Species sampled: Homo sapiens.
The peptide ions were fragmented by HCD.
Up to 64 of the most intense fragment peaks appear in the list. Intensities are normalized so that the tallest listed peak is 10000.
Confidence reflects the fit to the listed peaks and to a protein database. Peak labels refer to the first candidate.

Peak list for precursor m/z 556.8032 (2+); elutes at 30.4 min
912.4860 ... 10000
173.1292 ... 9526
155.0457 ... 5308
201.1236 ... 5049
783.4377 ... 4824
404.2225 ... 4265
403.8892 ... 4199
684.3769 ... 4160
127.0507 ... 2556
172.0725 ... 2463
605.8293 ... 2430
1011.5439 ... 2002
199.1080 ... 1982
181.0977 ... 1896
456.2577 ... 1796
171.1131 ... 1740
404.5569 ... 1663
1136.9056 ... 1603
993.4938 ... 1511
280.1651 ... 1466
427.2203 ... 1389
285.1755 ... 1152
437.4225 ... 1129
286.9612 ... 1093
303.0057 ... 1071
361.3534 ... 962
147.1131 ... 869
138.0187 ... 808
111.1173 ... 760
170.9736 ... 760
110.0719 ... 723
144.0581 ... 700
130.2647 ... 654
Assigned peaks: 912.49 [y8+], 173.13 [a2+], 201.12 [b2+], 783.44 [y7+], 684.38 [y6+], 1011.54 [y9+], 456.26 [y4+], 285.18 [y5++], 147.11 [y1+], 110.07 [immonium H]
Rank 1: TVEVDLHTAK (prob. 99%)
Modified residues: none
Elemental formula: C48H81N13O17
Theoretical neutral mass: 1111.5873 Da
Mass error: +4.0 ppm
Share of listed intensity explained: 49%
Source protein: Beta-enolase (ENO3, P13929)
Location: 19-28
Taxon: Homo sapiens
Order not fixed by the main ion series: H7-A9